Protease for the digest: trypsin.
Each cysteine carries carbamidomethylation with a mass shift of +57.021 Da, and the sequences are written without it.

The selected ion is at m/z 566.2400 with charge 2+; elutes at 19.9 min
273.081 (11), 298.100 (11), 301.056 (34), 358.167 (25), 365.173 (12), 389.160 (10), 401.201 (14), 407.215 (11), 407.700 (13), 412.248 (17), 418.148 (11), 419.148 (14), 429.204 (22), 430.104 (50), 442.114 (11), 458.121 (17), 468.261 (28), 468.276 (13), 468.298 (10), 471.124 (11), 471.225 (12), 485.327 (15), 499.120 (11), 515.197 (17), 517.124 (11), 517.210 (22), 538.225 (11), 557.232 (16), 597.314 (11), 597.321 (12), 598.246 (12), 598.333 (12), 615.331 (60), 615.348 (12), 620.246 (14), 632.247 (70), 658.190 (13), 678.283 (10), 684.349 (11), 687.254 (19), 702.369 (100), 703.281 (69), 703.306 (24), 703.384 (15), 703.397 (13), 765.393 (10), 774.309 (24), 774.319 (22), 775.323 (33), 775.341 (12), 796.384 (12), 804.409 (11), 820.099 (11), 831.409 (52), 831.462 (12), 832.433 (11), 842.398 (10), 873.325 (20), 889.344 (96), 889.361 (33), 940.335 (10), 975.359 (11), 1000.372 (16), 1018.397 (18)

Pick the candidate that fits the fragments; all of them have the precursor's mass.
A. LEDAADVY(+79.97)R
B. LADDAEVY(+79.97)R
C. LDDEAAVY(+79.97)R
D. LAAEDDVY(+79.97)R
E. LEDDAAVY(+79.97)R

A

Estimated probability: 99%
Explained peaks: y7+ at 889.344, y4+ at 632.247, y5+ at 703.281, b3+ at 358.167, b4+ at 429.204, y3+ at 517.210, y6+ at 774.319, y8+ at 1018.397, prec-H2O++ at 557.232, y8-H2O+ at 1000.372, a4+ at 401.201, y2+ at 418.148